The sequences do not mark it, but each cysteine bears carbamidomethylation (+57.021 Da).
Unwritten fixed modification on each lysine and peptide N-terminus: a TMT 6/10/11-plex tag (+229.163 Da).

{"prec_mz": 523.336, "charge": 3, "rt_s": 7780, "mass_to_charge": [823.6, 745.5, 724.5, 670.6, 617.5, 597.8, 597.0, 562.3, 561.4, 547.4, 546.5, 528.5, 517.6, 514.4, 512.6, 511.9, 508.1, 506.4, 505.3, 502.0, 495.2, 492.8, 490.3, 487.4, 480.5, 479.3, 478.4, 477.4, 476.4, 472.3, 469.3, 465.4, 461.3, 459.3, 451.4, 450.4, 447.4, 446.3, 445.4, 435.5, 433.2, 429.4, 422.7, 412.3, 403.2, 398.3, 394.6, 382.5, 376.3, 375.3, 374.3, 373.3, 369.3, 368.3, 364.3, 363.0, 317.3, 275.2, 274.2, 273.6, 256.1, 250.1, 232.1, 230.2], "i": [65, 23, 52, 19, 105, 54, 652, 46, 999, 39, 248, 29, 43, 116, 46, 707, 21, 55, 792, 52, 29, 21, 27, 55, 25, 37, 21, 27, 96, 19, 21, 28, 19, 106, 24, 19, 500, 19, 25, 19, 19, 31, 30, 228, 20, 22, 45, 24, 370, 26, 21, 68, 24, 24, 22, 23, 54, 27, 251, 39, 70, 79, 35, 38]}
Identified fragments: y5++ = 373.3, y1+ = 376.3, b6++ = 412.3, y2-H2O+ = 429.4, y2+ = 447.4, b7++ = 476.4, b8++ = 511.9, y3+ = 546.5, y3+ isotope = 547.4, b9++ = 561.4, b10++ = 597.0, y4+ = 617.5, b5+ = 724.5, y5+ = 745.5, b6+ = 823.6
Potential peptides: {"NVPIAVQAVAK": "99%"}
Theoretical neutral mass: 1566.9863 Da; Bonds covered: 6 of 10; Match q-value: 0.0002; Protein: Prostaglandin G/H synthase 2 (Ptgs2, Q05769); Measured neutral mass: 1566.986 Da

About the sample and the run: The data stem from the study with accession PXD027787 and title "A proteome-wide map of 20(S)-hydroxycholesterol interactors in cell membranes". The sample was prepared from Mus musculus. A biotinylated, photoreactive chemoproteomics probe mimicking the osteogenic oxysterol 20(S)-hydroxycholesterol was used to map its protein interactors in membranes of living mouse fibroblasts. Probe pulldowns with competition by 20(S)-hydroxycholesterol and related sterols were quantified by TMT multiplexing or label-free analysis. Sample details: strain: NIH3T3; material: cell lysate; extract: biotinylated 20(S)-hydroxycholesterol probe pulldown; method: TMT10plex labelling, real-time search. Proteins were digested with trypsin. Fragmentation used: CID. Low-resolution MS/MS; allow 0.5 m/z on fragment masses.